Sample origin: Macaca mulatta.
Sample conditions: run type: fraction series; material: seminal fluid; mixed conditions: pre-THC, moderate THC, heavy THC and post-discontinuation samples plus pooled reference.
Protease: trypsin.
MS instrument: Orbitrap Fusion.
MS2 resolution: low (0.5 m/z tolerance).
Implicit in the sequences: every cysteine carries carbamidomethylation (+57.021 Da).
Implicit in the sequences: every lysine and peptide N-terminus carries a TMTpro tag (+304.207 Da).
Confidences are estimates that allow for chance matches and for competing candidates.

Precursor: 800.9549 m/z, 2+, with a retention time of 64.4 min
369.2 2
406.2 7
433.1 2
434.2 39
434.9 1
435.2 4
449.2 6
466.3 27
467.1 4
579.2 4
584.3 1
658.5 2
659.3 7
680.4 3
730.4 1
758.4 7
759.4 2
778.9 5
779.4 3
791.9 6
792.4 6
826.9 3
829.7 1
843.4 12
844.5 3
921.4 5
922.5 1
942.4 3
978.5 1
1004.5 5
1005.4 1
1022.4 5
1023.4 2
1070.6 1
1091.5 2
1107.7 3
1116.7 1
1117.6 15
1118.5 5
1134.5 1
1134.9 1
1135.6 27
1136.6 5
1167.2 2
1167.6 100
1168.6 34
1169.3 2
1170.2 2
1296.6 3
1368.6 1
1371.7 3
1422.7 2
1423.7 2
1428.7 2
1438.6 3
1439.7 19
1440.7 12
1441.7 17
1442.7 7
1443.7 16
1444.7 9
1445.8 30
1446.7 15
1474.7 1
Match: EPQVYTLPPPR, probability 0.99
Formula: C68[13C]7H118N16[15N]2O20 | Calculated monoisotopic mass: 1599.8945 Da | Precursor error: +0.4 ppm | Explained intensity: 63% | Bonds covered: 7 of 10 | Order not fixed by the main ion series: P2-Q3, P9-R11
Fragment matches:
369.2 2 y3
406.2 7 a1
433.1 2 unknown
434.2 39 b1
434.9 1 unknown
435.2 4 unknown
449.2 6 y4-NH3
466.3 27 y4
467.1 4 unknown
579.2 4 y5
584.3 1 unknown
658.5 2 unknown
659.3 7 b3
680.4 3 y6
730.4 1 unknown
758.4 7 b4
759.4 2 b4 isotope
778.9 5 unknown
779.4 3 unknown
791.9 6 parent-H2O++
792.4 6 unknown
826.9 3 unknown
829.7 1 unknown
843.4 12 y7
844.5 3 y7 isotope
921.4 5 b5
922.5 1 b5 isotope
942.4 3 y8
978.5 1 unknown
1004.5 5 b6-H2O
1005.4 1 unknown
1022.4 5 b6
1023.4 2 b6 isotope
1070.6 1 unknown
1091.5 2 unknown
1107.7 3 a7
1116.7 1 unknown
1117.6 15 b7-H2O
1118.5 5 unknown
1134.5 1 unknown
1134.9 1 unknown
1135.6 27 b7
1136.6 5 b7 isotope
1167.2 2 unknown
1167.6 100 y10
1168.6 34 y10 isotope
1169.3 2 unknown
1170.2 2 unknown
1296.6 3 unknown
1368.6 1 unknown
1371.7 3 unknown
1422.7 2 unknown
1423.7 2 unknown
1428.7 2 unknown
1438.6 3 unknown
1439.7 19 unknown
1440.7 12 unknown
1441.7 17 unknown
1442.7 7 unknown
1443.7 16 unknown
1444.7 9 unknown
1445.8 30 unknown
1446.7 15 unknown
1474.7 1 unknown